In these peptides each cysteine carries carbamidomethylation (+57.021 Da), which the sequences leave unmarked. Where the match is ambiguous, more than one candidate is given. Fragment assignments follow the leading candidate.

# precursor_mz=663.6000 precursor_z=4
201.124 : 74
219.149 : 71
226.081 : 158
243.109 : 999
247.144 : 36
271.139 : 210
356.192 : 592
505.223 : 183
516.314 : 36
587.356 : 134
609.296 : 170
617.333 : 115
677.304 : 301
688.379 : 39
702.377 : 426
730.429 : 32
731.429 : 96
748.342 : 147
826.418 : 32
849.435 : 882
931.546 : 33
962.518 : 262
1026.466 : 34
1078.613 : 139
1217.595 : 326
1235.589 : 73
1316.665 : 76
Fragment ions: [(243.109, "b(2)"), (356.192, "b(3)"), (702.377, "y(7)"), (271.139, "internal-QAA"), (226.081, "b(2)-NH3"), (587.356, "y(6)"), (201.124, "y(2)-NH3"), (516.314, "y(5)")]
Best match: NQIPVIAQHTGADSASVIFDAVQAAK (highly likely, 90%)
PTMs: none; Elemental formula: C116H187N33O38; Explained intensity: 46%; Bond coverage: 5 of 25; Source protein: Signal recognition particle receptor FtsY (ftsY, Q88CR9); Taxon: Pseudomonas putida; Precursor neutral mass: 2650.371 Da; Order taken from the database: N1-Q2, P4-F19, V22-K26

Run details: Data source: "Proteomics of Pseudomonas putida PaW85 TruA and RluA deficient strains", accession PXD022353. Material from Pseudomonas putida KT2440 was analysed. Sample details: strain: PaW85 (KT2440 isogenic); material: whole cells; genotype: truA deletion; medium: M9 glucose + casamino acids; time: mid-log phase. The protein sample was treated with trypsin for digestion. Instrument used: LTQ Orbitrap XL.